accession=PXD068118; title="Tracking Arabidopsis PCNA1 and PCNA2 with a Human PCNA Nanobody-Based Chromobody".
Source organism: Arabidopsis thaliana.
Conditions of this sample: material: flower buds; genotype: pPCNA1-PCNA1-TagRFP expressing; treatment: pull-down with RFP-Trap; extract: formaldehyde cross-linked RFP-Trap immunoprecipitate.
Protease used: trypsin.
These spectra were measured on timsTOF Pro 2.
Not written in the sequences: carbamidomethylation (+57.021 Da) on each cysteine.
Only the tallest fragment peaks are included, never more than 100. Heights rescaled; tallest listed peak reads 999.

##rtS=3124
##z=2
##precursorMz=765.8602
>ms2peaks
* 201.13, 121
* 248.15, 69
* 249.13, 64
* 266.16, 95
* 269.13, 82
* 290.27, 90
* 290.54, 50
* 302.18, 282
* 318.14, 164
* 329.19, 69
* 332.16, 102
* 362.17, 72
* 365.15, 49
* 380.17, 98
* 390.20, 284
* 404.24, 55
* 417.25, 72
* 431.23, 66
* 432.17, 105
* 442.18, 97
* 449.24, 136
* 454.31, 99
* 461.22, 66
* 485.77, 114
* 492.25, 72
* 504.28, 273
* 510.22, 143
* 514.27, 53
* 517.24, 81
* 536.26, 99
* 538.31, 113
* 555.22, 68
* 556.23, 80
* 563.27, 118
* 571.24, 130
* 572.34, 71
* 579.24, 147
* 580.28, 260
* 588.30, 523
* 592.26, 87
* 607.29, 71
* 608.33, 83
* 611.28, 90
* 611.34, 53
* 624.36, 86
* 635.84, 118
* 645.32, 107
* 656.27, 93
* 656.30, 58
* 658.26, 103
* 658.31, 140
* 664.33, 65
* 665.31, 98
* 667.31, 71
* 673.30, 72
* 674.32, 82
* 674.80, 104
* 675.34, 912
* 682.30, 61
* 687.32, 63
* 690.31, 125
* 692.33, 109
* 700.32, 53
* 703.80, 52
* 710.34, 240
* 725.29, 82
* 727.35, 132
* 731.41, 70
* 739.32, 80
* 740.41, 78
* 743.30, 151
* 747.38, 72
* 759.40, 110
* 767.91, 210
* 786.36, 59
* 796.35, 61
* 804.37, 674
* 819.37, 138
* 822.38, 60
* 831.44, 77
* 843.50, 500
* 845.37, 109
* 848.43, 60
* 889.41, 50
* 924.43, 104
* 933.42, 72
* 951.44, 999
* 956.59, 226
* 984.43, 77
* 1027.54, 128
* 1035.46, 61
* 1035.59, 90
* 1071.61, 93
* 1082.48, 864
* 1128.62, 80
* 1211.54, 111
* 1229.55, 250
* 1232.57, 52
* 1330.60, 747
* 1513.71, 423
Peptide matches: {"TVTFMFESPTQDK": "firm"}
PTMs: none | Chemical formula: C68H103N15O23S | Theoretical neutral mass: 1529.7072 Da | Share of listed intensity explained: 43% | Neutral mass: 1529.706 Da | Specificity: one end was not made by the enzyme | Residues the ladder does not order: T1-V2, P9-T10, Q11-K13
Annotated peaks: 390.20 = y(3) +QDK, 588.30 = y(5) +PT, 675.34 = y(6) +S, 804.37 = y(7) +E, 951.44 = y(8) +F, 1082.48 = y(9) +M, 1229.55 = y(10) +F, 1330.60 = y(11) +T, 302.18 = b(3) +TVT, 449.24 = b(4) +F, 580.28 = b(5) +M, 727.35 = b(6) +F, 658.31 = y(6)-NH3, 786.36 = y(7)-H2O, 933.42 = y(8)-H2O, 1211.54 = y(10)-H2O, 431.23 = b(4)-H2O